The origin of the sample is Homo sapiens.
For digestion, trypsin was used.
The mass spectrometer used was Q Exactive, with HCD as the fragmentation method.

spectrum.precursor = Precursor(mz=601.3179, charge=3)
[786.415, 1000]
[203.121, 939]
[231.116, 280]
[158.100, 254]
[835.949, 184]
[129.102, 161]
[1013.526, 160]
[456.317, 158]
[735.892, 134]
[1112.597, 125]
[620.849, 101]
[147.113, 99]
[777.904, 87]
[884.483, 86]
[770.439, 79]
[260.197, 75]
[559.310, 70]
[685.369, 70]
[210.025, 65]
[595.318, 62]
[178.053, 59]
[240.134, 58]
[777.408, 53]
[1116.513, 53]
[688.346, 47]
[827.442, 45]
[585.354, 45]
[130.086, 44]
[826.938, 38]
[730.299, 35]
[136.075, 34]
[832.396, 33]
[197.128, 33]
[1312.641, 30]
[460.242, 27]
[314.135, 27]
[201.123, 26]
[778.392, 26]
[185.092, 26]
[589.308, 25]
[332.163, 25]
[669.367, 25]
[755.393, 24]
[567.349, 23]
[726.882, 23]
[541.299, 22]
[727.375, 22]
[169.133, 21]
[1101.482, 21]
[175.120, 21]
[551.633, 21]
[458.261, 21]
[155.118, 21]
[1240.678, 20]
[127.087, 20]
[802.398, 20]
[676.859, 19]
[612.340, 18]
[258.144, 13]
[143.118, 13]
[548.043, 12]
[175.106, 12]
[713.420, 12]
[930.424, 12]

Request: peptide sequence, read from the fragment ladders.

Precursor record: m/z 601.3179 | charge 3+ | neutral mass 1800.932 Da.

y ions, from the C-terminus, starting at water plus a proton (19.018):
y1 147.113: +128.095 = K
y2 260.197: +113.084 = L/I
y4 456.317: +196.120 = a gap that may be P + V (this step gives no order)
y5 585.354: +129.037 = E
y6 713.420: +128.066 = Q
y7 770.439: +57.019 = G
y8 884.483: +114.044 = N
y9 1013.526: +129.043 = E
y10 1112.597: +99.071 = V
y11 1240.678: +128.081 = K
MH+ minus the last y ion: 561.26 = an unread stretch

From the N-terminus, the b series, with one proton (1.007) as its origin:
b2 231.116: +230.109 = a gap that may be E + T, or M + V (this step gives no order)
b3 332.163: +101.047 = T

b 332.163 plus y 1240.678 differs from the neutral mass plus two protons by 230.11 = a gap that may be E + T, or M + V (this step gives no order)

From these steps alone: <gap 230.109>T<gap 230.11>KVENGQE<gap 196.120>LK. L is written for L/I.

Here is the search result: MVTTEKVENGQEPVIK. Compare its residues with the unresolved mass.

230.109 Da is MV, whose residues add up to 230.109.
230.11 Da is TE, whose residues add up to 230.090.
196.120 Da is PV, whose residues add up to 196.121.
Total: 1800.929 Da calculated, 1800.932 Da from the precursor.

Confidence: secure
Fragment assignments: 129.10 [y1-H2O] | 130.09 [y1-NH3] | 147.11 [y1] | 169.13 [int. PV-CO] | 197.13 [int. PV] | 201.12 [int. VT] | 203.12 [a2] | 231.12 [b2] | 240.13 [int. EK-H2O] | 258.14 [int. EK] | 260.20 [y2] | 332.16 [b3] | 456.32 [y4] | 458.26 [int. TEKV] | 460.24 [int. TTEK] | 567.35 [y5-H2O] | 585.35 [y5] | 595.32 [precursor-H2O+++] | 612.34 [y11-NH3++] | 620.85 [y11++] | 676.86 [y12-NH3++] | 685.37 [y12++] | 713.42 [y6] | 726.88 [y13-H2O++] | 727.38 [y13-NH3++] | 735.89 [y13++] | 770.44 [y7] | 777.41 [y14-H2O++] | 777.90 [y14-NH3++] | 786.42 [y14++] | 826.94 [y15-H2O++] | 827.44 [y15-NH3++] | 835.95 [y15++] | 884.48 [y8] | 1013.53 [y9] | 1112.60 [y10] | 1240.68 [y11]